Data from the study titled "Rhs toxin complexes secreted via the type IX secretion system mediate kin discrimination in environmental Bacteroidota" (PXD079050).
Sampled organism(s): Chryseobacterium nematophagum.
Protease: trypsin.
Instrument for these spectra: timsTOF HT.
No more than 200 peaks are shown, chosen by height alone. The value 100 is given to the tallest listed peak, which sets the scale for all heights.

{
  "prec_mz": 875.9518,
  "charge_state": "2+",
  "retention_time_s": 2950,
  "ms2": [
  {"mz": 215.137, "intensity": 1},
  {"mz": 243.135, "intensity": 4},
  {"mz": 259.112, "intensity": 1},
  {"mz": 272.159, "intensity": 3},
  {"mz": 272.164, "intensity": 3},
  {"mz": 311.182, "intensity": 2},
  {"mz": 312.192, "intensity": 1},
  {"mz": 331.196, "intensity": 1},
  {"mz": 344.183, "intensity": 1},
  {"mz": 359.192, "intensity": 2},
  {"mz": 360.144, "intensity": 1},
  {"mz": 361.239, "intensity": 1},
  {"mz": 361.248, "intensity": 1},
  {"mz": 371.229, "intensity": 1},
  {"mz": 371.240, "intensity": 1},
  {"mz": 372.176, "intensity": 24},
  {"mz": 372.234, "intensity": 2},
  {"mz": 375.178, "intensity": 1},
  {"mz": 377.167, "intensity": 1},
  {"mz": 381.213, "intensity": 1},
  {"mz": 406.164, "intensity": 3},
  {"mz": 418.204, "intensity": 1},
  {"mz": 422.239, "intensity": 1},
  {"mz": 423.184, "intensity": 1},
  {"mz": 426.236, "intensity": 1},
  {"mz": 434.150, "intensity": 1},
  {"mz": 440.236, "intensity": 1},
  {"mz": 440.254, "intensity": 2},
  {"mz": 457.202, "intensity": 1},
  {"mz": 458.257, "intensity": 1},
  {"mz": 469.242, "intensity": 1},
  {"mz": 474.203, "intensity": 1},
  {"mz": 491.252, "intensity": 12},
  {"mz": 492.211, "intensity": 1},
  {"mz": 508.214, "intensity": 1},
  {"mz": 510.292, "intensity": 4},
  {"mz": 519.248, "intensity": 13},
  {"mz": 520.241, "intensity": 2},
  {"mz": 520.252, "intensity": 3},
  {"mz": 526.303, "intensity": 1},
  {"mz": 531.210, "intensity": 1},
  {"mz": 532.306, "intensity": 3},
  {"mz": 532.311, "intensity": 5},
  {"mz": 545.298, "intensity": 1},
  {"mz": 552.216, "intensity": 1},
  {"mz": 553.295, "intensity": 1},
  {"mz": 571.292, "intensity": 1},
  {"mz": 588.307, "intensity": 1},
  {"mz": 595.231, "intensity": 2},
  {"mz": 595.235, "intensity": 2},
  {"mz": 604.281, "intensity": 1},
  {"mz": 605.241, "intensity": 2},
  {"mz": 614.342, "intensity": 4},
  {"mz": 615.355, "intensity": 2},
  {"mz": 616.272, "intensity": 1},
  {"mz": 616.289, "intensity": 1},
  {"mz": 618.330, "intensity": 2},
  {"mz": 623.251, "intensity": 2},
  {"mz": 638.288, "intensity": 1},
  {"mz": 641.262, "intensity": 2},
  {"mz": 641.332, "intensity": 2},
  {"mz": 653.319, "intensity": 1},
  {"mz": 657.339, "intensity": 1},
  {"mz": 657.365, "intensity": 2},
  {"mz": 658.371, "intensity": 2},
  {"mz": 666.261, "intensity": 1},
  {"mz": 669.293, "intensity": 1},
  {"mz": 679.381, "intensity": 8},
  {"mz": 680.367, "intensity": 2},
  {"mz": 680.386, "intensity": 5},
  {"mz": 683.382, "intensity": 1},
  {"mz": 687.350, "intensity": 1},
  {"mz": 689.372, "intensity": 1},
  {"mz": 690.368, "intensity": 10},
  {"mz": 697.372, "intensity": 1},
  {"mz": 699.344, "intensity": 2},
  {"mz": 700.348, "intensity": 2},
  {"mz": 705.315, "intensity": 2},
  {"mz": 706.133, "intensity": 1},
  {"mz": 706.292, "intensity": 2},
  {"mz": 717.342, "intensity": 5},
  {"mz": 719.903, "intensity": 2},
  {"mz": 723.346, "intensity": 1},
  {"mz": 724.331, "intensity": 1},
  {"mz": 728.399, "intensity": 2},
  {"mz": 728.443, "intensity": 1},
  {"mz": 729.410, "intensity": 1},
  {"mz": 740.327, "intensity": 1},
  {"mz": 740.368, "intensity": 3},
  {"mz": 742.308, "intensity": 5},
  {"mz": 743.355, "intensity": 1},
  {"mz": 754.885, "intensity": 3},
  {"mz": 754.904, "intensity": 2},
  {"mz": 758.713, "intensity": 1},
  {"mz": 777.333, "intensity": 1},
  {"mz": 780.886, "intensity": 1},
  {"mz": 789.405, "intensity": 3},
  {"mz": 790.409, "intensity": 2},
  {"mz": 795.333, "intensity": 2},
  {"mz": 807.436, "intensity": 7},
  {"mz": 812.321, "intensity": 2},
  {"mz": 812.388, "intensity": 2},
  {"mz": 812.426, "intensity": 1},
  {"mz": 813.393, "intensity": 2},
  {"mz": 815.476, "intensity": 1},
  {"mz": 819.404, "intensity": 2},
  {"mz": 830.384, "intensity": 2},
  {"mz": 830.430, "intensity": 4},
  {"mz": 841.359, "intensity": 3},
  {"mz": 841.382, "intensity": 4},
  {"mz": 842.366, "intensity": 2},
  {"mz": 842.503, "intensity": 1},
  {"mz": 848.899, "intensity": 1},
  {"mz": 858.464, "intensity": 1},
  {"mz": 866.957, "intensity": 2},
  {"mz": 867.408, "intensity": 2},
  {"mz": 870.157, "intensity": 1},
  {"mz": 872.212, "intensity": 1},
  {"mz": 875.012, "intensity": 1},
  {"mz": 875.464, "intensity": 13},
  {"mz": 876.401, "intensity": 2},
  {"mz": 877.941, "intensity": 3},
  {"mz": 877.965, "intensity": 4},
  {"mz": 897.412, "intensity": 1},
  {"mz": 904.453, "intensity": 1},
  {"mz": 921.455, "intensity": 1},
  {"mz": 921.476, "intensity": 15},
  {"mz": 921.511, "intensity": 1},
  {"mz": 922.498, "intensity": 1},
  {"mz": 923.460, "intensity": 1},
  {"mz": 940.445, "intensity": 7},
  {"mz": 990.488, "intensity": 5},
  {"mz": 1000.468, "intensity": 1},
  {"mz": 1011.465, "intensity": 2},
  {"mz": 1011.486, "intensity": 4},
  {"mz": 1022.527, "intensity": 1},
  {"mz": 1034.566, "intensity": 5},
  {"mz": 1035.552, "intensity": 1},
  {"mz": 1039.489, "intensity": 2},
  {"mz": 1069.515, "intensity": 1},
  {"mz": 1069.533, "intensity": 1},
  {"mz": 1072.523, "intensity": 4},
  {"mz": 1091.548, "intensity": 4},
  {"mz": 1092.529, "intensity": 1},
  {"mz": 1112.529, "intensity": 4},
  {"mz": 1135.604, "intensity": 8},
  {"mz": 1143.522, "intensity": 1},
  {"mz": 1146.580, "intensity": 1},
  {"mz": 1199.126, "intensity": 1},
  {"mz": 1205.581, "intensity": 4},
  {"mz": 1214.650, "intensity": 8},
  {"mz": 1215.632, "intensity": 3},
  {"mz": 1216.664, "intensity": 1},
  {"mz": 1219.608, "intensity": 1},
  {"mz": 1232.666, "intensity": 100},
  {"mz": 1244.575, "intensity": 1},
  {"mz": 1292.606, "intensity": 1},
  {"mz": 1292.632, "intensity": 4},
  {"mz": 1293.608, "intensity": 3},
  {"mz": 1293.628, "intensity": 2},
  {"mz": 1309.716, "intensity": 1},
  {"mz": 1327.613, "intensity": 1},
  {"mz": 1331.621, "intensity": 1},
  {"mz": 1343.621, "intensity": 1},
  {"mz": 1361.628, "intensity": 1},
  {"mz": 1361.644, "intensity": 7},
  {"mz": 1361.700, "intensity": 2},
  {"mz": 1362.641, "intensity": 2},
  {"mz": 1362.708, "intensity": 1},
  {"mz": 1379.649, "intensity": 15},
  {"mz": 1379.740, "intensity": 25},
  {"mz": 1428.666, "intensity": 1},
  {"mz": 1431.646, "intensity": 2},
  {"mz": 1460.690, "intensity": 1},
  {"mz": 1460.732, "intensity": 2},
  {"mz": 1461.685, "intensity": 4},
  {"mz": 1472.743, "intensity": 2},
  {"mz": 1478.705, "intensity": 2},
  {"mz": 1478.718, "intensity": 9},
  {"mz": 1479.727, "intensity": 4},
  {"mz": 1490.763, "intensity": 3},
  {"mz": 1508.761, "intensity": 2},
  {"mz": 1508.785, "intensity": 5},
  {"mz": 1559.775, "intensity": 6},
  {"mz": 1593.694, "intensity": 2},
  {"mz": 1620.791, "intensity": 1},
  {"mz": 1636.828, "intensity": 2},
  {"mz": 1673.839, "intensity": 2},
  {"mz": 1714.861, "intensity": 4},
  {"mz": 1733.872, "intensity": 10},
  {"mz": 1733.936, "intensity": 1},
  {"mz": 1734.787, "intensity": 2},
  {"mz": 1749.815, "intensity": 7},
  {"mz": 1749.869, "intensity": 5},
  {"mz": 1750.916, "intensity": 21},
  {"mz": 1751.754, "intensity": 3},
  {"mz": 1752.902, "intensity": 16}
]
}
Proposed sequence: IEEFPTLNQFGNTLK (almost certain)
Modified residues: none
Precursor error: -2.7 ppm
Backbone bonds with an ion: 11 of 14
Protein's organism: Chryseobacterium nematophagum
Observed mass: 1749.889 Da
Peak identities:
1232.666 → y11
1379.740 → y12
372.176 → b3
921.476 → y8
519.248 → b4
491.252 → a4
690.368 → y12 2+
1214.650 → y11-H2O
1135.604 → y10
679.381 → y6
807.436 → y7
1034.566 → y9
717.342 → b6
1508.785 → y13
680.386 → y6 iso1
532.311 → y5
830.430 → b7
243.135 → b2
1072.523 → b9
520.252 → b4 iso1
1490.763 → y13-H2O
1215.632 → y11-NH3
406.164 → EEF internal
754.885 → y13 2+
699.344 → b6-H2O
866.957 → p-H2O 2+
1361.700 → y12-H2O
700.348 → b6-H2O iso1
819.404 → y14 2+
426.236 → PTLN internal
1620.791 → y14-NH3
215.137 → a2
1362.708 → y12-H2O iso1
361.248 → y3
458.257 → y4-NH3
344.183 → a3
904.453 → y8-NH3
588.307 → a5
1219.608 → b10
616.289 → b5
812.426 → b7-H2O
312.192 → PTL internal
Looks chimeric with: ASYTSMTAVVFSDDMK/2 at m/z 876.90, with b4 423.184, y5 595.235, b6 641.262, b7 742.308, y7 841.382, y8 940.445, b10 1011.486, y10 1112.529, y13 1431.646